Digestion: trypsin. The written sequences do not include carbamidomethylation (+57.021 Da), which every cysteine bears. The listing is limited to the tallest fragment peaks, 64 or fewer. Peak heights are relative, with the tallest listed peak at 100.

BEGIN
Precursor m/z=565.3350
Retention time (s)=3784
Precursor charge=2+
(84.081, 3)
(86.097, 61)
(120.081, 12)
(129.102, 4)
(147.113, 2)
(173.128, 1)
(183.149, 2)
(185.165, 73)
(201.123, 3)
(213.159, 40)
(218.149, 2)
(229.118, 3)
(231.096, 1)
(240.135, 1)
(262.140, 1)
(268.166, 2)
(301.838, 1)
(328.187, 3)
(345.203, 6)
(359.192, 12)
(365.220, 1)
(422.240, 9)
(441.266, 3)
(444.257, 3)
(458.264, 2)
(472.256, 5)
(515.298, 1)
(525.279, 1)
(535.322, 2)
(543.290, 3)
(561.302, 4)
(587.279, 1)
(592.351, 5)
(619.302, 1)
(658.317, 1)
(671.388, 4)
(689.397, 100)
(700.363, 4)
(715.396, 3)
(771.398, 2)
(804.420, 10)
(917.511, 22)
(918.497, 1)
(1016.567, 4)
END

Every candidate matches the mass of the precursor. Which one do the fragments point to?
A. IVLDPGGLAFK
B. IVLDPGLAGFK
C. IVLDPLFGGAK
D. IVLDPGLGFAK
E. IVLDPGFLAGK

D fits best. How many b and y ions does each candidate match? 12 for A, 12 for B, 11 for C, 14 for D and 11 for E.

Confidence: very strong, 99%
Ions assigned:
84.081,immonium K-NH3
86.097,immonium L/I
120.081,immonium F
129.102,y1-H2O
147.113,y1
185.165,a2
201.123,y2-NH3
213.159,b2
218.149,y2
229.118,internal LD
268.166,y5^2
328.187,internal VLD
345.203,y7^2
365.220,y3
422.240,y4
441.266,b4
472.256,internal PGLGF
535.322,y5
543.290,internal PGLGFA
592.351,y6
689.397,y7
804.420,y8
917.511,y9
1016.567,y10